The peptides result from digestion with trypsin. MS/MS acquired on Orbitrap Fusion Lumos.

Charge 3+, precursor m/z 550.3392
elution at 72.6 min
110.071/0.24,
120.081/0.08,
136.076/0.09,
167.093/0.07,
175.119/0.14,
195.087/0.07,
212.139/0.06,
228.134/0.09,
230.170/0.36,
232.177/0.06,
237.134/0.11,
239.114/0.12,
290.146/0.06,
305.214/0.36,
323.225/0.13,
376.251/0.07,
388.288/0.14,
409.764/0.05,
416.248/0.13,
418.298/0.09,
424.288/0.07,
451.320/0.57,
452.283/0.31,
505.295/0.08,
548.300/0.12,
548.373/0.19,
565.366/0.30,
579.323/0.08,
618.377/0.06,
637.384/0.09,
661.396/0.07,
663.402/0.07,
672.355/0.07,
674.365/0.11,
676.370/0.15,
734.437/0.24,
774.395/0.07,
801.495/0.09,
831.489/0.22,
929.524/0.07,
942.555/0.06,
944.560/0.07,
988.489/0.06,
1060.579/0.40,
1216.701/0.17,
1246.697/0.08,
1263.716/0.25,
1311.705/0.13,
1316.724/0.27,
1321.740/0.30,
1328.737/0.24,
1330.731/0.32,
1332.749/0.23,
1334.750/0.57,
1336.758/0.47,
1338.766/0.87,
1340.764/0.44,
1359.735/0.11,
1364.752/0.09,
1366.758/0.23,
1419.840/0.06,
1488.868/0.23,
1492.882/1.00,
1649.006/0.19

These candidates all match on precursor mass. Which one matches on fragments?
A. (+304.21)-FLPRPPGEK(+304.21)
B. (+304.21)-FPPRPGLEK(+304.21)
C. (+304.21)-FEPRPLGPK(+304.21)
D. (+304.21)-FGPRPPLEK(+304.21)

Candidate A, (+304.21)-FLPRPPGEK(+304.21).

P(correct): 0.99
Fragment annotation: 120.08 Imm-F, 305.21 intact tag, 409.76 b4++, 416.25 y5++, 424.29 a1, 451.32 y1, 452.28 b1, 565.37 b2, 637.38 y3, 734.44 y4, 801.50 b4-NH3, 831.49 y5, 1649.01 parent